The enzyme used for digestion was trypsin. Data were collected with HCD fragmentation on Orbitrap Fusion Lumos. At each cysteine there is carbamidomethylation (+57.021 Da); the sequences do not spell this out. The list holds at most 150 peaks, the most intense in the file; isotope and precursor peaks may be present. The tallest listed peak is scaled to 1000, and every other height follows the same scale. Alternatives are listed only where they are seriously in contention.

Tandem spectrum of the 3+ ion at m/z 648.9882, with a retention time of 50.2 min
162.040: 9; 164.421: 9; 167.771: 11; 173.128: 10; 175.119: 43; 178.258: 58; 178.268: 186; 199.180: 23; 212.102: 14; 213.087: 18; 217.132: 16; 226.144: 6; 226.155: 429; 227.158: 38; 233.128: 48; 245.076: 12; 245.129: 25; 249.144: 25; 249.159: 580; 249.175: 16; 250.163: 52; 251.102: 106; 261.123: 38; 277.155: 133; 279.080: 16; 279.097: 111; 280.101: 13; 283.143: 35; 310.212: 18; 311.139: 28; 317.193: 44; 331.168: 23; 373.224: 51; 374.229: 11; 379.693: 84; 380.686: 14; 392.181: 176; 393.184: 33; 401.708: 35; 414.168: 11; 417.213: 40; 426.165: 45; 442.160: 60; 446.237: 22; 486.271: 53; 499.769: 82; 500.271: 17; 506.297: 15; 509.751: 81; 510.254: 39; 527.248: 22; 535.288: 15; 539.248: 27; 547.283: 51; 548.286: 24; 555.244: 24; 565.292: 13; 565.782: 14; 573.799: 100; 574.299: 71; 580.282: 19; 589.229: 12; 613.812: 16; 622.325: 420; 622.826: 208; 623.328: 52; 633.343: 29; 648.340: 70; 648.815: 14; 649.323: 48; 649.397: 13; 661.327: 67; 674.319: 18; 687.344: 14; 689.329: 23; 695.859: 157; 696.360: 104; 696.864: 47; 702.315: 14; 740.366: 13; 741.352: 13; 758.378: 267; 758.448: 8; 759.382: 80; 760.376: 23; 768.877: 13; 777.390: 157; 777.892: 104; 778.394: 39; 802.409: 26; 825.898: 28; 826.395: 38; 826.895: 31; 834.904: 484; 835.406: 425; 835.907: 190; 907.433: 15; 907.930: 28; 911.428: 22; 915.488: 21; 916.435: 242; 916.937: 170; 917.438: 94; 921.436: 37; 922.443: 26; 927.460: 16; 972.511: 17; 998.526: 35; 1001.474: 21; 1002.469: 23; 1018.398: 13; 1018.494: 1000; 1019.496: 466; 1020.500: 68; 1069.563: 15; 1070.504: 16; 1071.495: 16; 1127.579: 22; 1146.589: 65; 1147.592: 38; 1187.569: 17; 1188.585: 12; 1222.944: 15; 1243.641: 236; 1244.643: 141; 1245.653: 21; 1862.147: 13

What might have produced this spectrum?
LYDYFPKPYPNTEAAR
Match probability: 0.99

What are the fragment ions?
y1 175.119; y3 317.193; y4 446.237; y5 547.283; y6 661.327; y6^2+ 331.168; y7 758.378; y7^2+ 379.693; y8 921.436; y9 1018.494; y9^2+ 509.751; y10 1146.589; y10^2+ 573.799; y11 1243.641; y11^2+ 622.325; y12^2+ 695.859; y13^2+ 777.390; y14^2+ 834.904; y15^2+ 916.435; b2 277.155; b3 392.181; b4 555.244; b5 702.315; b7 927.460; b9 1187.569; y7-18 740.366; y7-17 741.352; y9-17 1001.474; y11-17^2+ 613.812; y12-17^2+ 687.344; y13-17^2+ 768.877; y14-18^2+ 825.898; y14-17^2+ 826.395; y15-18^2+ 907.433; y15-17^2+ 907.930; a2 249.159; a4 527.248; a5 674.319; int. PN 212.102; int. FP-28 217.132; int. PK 226.155; int. PY-28 233.128; int. FP 245.129; int. YD-28 251.102; int. PY 261.123; int. YD 279.097; int. YF-28 283.143; int. YF 311.139; int. FPK 373.224; int. DYF 426.165; int. YDY 442.160; int. PKPY 486.271; int. YDYF 589.229; int. PK 13C 227.158; a2 13C 250.163; int. YD 13C 280.101; int. FPK 13C 374.229; b3 13C 393.184; y9^2+ 13C 510.254; y5 13C 548.286; y10^2+ 13C 574.299; y11^2+ 13C 622.826; y11^2+ 13C2 623.328; y12^2+ 13C 696.360; y12^2+ 13C2 696.864; y7 13C 759.382; y13^2+ 13C 777.892; y13^2+ 13C2 778.394; y14-17^2+ 13C 826.895; y14^2+ 13C 835.406; y14^2+ 13C2 835.907; y15^2+ 13C 916.937; y15^2+ 13C2 917.438; y8 13C 922.443; y9-17 13C 1002.469; y9 13C 1019.496; y9 13C2 1020.500; y10 13C 1147.592; y11 13C 1244.643; y11 13C2 1245.653

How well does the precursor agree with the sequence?
Error in ppm: +0.5 (calculated m/z 648.9879).

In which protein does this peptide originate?
Cytochrome c1, heme protein, mitochondrial (CYC1, A0A8I5NVF4, Papio anubis), residues 171 to 186.

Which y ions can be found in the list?
y1, y3, y4, y5, y6, y7, y8, y9, y10, y11, y12, y13, y14 and y15.

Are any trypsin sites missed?
Zero missed sites.